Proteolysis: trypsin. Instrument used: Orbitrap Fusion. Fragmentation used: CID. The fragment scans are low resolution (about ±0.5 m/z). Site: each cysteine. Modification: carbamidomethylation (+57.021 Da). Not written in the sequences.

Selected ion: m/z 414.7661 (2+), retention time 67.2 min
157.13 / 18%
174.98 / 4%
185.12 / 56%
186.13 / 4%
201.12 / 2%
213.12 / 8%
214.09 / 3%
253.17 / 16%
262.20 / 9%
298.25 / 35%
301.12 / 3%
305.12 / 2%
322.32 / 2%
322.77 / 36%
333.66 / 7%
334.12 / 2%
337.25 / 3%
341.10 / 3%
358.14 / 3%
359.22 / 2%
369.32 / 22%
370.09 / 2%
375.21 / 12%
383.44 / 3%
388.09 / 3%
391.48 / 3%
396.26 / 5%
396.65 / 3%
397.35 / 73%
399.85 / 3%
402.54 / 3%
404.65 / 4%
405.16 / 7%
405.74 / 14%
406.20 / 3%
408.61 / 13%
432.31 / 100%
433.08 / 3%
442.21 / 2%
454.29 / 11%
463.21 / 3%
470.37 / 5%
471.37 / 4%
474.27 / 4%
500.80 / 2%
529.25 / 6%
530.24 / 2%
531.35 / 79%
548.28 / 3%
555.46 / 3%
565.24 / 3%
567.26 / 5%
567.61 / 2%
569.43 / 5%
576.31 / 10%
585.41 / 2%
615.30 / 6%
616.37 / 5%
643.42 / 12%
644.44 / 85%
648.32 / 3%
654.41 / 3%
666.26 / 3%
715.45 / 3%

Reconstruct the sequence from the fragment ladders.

The neutral mass is 827.518 Da for the 2+ precursor at m/z 414.7661.

Beginning at water plus a proton (19.018), read the y ions from the C-terminus:
y2 262.20: +243.18 = possibly D + K/Q, or E + N, or G + W, or R + S
y3 375.21: +113.01 = L/I
y4 432.31: +57.10 = G
y5 531.35: +99.04 = V
y6 644.44: +113.09 = L/I
y7 715.45: +71.01 = A
The whole peptide (MH+) lies 113.07 above the last y ion, matching L/I

b ladder, starting at 1.007 for a proton, read from the N-terminus:
b2 185.12: +184.11 = possibly A + L/I, or P + S
b3 298.25: +113.13 = L/I
b4 397.35: +99.10 = V
b5 454.29: +56.94 = G
b7 654.41: +200.12 = possibly A + E, or L/I + S, or T + V
From: last b ion; to: whole peptide (MH+ - H2O); difference: 156.10 = R

Across the two ladders, b 654.41 to the complement of y 262.20: 87.08 = S

The matched peptide reads LAIVGLSR and has a calculated mass of 827.523 Da. These steps cannot tell L from I.

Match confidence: 0.99
Fragment matches: y4 at 432.31, y6 at 644.44, y5 at 531.35, b4 at 397.35, b2 at 185.12, y6++ at 322.77, b3 at 298.25, a4 at 369.32, a2 or y1-H2O at 157.13, precursor-H2O++ at 405.74, y3 at 375.21, b5 at 454.29, y2 at 262.20, b7 at 654.41, y7 at 715.45